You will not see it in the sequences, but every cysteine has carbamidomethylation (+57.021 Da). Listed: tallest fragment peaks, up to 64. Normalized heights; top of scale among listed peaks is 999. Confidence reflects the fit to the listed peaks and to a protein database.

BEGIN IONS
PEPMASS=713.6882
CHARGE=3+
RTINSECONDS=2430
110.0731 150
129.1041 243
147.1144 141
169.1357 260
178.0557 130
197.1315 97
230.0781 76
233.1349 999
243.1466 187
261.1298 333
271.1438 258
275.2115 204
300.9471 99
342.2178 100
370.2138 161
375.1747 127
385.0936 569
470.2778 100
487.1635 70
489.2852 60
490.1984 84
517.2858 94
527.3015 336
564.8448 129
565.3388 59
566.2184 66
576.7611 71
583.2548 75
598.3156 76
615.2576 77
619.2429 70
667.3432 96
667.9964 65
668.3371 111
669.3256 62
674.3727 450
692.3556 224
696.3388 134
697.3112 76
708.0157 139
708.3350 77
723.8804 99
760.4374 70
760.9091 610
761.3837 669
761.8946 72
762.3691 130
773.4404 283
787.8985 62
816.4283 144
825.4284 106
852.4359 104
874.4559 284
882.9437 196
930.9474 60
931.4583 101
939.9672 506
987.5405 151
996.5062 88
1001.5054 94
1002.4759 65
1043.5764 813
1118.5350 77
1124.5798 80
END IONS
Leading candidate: M[+15.9949]LNDEPVEAHILPCGGDKK [very high]
Mass error: +13.6 ppm
Backbone bonds with an ion: 10 of 18
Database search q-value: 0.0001
From protein: Aspartate-semialdehyde dehydrogenase (asd, A0AAW9JXM8)
Location: 176-194
Order taken from the database: P6-E8, A9-H10, L12-D17
Peaks accounted for: 147.11 (y1), 275.21 (y2), 874.46 (y8), 987.54 (y9), 598.32 (y11^2), 760.91 (y14^2), 825.43 (y15^2), 882.94 (y16^2), 939.97 (y17^2), 996.51 (y18^2), 261.13 (b2), 375.17 (b3), 490.20 (b4), 619.24 (b5), 576.76 (b10^2), 129.10 (y1-18), 816.43 (y15-18^2), 931.46 (y17-17^2), 197.13 (b2-64), 233.13 (a2), 692.36 (precursor-64^3), 708.02 (precursor-17^3), 230.08 (int(ND)), 487.16 (int(PCGGD)), 110.07 (immonium H)

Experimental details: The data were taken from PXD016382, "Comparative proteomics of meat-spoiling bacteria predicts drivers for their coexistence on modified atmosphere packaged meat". Digestion was done with trypsin. Run on Q Exactive HF-X, fragmented with HCD.